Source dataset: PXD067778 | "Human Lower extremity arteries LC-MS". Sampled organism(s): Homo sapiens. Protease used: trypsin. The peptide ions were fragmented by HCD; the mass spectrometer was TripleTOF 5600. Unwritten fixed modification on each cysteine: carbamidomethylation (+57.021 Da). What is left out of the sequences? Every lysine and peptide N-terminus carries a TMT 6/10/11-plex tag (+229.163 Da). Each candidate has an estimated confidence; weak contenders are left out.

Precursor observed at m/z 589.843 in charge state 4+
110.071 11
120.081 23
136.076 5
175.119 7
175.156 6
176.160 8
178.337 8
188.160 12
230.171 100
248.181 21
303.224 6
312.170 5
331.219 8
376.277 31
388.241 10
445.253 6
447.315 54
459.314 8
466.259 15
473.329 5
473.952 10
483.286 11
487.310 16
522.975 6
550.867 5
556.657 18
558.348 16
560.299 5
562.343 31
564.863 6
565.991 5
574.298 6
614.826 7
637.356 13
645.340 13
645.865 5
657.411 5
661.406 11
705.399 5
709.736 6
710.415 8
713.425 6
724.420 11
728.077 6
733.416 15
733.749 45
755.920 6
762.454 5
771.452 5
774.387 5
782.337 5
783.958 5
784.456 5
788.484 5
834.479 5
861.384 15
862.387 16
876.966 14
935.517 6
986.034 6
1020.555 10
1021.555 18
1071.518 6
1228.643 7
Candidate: TGVAVNKPAEFTVDAK + a sodium ion in place of a proton (+21.982 Da) (site open) 90%
Protein match: Filamin-A (FLNA, P21333)
Location: 685-700
Species: Homo sapiens
Fragment ions:
110.071 11 none
120.081 23 imm(F)
136.076 5 none
175.119 7 none
175.156 6 none
176.160 8 none
178.337 8 none
188.160 12 none
230.171 100 tag ion
248.181 21 none
303.224 6 a1
312.170 5 none
331.219 8 b1
376.277 31 y1
388.241 10 b2
445.253 6 none
447.315 54 y2
459.314 8 a3
466.259 15 none
473.329 5 none
473.952 10 none
483.286 11 none
487.310 16 b3
522.975 6 none
550.867 5 none
556.657 18 none
558.348 16 b4
560.299 5 none
562.343 31 y3
564.863 6 b7++
565.991 5 none
574.298 6 none
614.826 7 y9++
637.356 13 none
645.340 13 none
645.865 5 none
657.411 5 b5
661.406 11 y4
705.399 5 none
709.736 6 none
710.415 8 none
713.425 6 none
724.420 11 b10++
728.077 6 none
733.416 15 none
733.749 45 none
755.920 6 none
762.454 5 y5
771.452 5 b6
774.387 5 none
782.337 5 none
783.958 5 none
784.456 5 y10-H2O++
788.484 5 none
834.479 5 none
861.384 15 none
862.387 16 none
876.966 14 none
935.517 6 none
986.034 6 none
1020.555 10 none
1021.555 18 none
1071.518 6 none
1228.643 7 y9